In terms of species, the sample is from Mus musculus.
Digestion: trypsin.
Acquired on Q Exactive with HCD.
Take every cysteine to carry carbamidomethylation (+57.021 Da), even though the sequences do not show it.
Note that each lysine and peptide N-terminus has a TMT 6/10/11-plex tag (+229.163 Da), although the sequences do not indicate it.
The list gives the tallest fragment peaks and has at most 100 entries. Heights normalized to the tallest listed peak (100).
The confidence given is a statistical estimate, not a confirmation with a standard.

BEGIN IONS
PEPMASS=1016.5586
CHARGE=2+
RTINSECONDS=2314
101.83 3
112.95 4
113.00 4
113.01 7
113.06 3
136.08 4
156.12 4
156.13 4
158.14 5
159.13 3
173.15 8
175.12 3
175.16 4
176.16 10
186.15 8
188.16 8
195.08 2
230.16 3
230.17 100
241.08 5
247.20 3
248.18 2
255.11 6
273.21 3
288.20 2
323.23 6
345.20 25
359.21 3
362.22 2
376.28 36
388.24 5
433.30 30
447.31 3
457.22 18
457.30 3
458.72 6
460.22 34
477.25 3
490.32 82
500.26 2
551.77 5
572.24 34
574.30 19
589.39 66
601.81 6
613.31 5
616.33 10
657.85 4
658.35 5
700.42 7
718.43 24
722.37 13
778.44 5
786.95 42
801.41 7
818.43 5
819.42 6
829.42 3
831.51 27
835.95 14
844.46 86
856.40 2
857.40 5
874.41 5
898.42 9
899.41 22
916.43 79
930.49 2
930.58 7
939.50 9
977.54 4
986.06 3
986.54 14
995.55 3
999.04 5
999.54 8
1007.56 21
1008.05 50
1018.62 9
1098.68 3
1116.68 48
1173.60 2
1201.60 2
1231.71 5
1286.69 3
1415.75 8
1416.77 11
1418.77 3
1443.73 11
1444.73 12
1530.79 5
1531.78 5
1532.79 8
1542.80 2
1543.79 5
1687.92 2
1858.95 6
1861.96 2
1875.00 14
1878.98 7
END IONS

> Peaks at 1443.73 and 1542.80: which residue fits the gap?
For a gap of 99.07, the match is valine (V), with residue mass 99.07.

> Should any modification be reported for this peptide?
No reportable modification.

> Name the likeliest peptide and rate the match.
DDRGQDVSVLEVGGK, secure, 99%

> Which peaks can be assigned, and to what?
mz,ion
230.17,whole tag
345.20,b1
376.28,y1
433.30,y2
457.22,int. DRGQ
460.22,b2
490.32,y3
551.77,b8^2
589.39,y4
616.33,b3
657.85,b10^2
658.35,b10^2 13C
700.42,y5-18
718.43,y5
722.37,b11^2
778.44,y13-17^2
786.95,y13^2
801.41,b5
831.51,y6
835.95,y14-17^2
844.46,y14^2
898.42,b6-18
899.41,b6-17
916.43,b6
930.58,y7
1007.56,precursor-18^2
1008.05,precursor-17^2
1098.68,y9-18
1116.68,y9
1173.60,a9
1201.60,b9
1231.71,y10
1443.73,b11
1444.73,b11 13C
1542.80,b12
1687.92,y14

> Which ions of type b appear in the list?
b1, b2, b3, b5, b6, b8, b9, b10, b11 and b12.